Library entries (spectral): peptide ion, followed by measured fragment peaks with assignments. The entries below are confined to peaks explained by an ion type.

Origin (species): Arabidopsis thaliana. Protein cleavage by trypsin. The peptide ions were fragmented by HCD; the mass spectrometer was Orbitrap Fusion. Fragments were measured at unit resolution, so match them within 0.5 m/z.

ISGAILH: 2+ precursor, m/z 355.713
MZ 201.0 INT 12 b2+
MZ 240.1 INT 6 b3-H2O+
MZ 251.1 INT 21 y2-H2O+
MZ 258.2 INT 3 b3+
MZ 269.2 INT 100 y2+
MZ 311.2 INT 8 b4-H2O+
MZ 329.2 INT 45 b4+
MZ 382.4 INT 7 y3+
MZ 424.2 INT 3 b5-H2O+
MZ 442.2 INT 3 b5+
MZ 510.3 INT 10 y5+
MZ 511.3 INT 3 y5+ isotope
MZ 579.4 INT 3 y6-H2O+
MZ 597.3 INT 29 y6+
MZ 598.3 INT 8 y6+ isotope
Estimated probability: 95%

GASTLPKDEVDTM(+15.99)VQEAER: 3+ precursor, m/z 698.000
MZ 299.1 INT 22 b4-H2O+
MZ 304.1 INT 12 y2+
MZ 375.2 INT 25 y3+
MZ 412.3 INT 22 b5-H2O+
MZ 430.2 INT 9 b5+
MZ 439.9 INT 8 y7++
MZ 504.3 INT 34 y4+
MZ 615.3 INT 12 y5-NH3+
MZ 632.3 INT 100 y5+
MZ 633.3 INT 33 y5+ isotope
MZ 731.4 INT 74 y6+
MZ 783.9 INT 23 y13++
MZ 832.0 INT 42 y14++
MZ 878.3 INT 19 y7+
MZ 899.4 INT 16 b9+
MZ 979.5 INT 11 y8+
MZ 1094.5 INT 17 y9+
MZ 1095.5 INT 14 y9+ isotope
MZ 1113.6 INT 25 b11+
MZ 1114.6 INT 17 b11+ isotope
Estimated probability: 99%

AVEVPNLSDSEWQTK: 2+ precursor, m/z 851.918
MZ 248.2 INT 7 y2+
MZ 272.2 INT 6 a3+
MZ 300.1 INT 81 b3+
MZ 371.2 INT 9 a4+
MZ 376.2 INT 5 y3+
MZ 399.2 INT 9 b4+
MZ 562.3 INT 14 y4+
MZ 653.0 INT 52 y11++
MZ 723.3 INT 4 b7+
MZ 778.4 INT 13 y6+
MZ 779.4 INT 7 y6+ isotope
MZ 893.5 INT 11 y7+
MZ 894.3 INT 4 y7+ isotope
MZ 980.5 INT 28 y8+
MZ 981.4 INT 14 y8+ isotope
MZ 1093.6 INT 11 y9+
MZ 1094.5 INT 6 y9+ isotope
MZ 1207.6 INT 11 y10+
MZ 1286.7 INT 12 y11-H2O+
MZ 1287.5 INT 8 y11-H2O+ isotope
MZ 1304.6 INT 100 y11+
MZ 1305.5 INT 54 y11+ isotope
Estimated probability: 99%

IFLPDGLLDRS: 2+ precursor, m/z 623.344
MZ 233.1 INT 47 a2+
MZ 261.1 INT 67 b2+
MZ 262.1 INT 18 y2+
MZ 374.3 INT 3 b3+
MZ 377.2 INT 2 y3+
MZ 427.9 INT 3 y8-H2O++
MZ 436.8 INT 38 y8++
MZ 490.3 INT 6 y4+
MZ 491.3 INT 1 y4+ isotope
MZ 493.4 INT 12 y9++
MZ 603.4 INT 2 y5+
MZ 660.4 INT 26 y6+
MZ 661.5 INT 11 y6+ isotope
MZ 758.4 INT 3 y7-NH3+
MZ 775.4 INT 13 y7+
MZ 776.4 INT 5 y7+ isotope
MZ 854.5 INT 3 y8-H2O+
MZ 855.4 INT 5 y8-NH3+
MZ 856.3 INT 2 y8-NH3+ isotope
MZ 872.4 INT 100 y8+
MZ 873.5 INT 51 y8+ isotope
MZ 985.5 INT 22 y9+
MZ 986.5 INT 10 y9+ isotope
MZ 1132.6 INT 5 y10+
MZ 1133.6 INT 3 y10+ isotope
Estimated probability: 99%

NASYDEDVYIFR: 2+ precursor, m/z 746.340
MZ 245.1 INT 10 a3+
MZ 255.1 INT 41 b3-H2O+
MZ 273.2 INT 11 b3+
MZ 322.2 INT 22 y2+
MZ 418.3 INT 9 y3-NH3+ or b4-H2O+
MZ 435.3 INT 19 y3+
MZ 523.2 INT 8 a5+
MZ 580.3 INT 10 y4-H2O+
MZ 598.3 INT 45 y4+
MZ 599.4 INT 21 y4+ isotope
MZ 610.3 INT 10 y9++
MZ 697.4 INT 42 y5+
MZ 698.4 INT 24 y5+ isotope
MZ 812.4 INT 38 y6+
MZ 813.4 INT 14 y6+ isotope
MZ 941.5 INT 55 y7+
MZ 942.4 INT 29 y7+ isotope
MZ 1056.5 INT 95 y8+
MZ 1219.5 INT 70 y9+
MZ 1220.5 INT 49 y9+ isotope
MZ 1306.6 INT 100 y10+
MZ 1307.6 INT 50 y10+ isotope
Estimated probability: 99%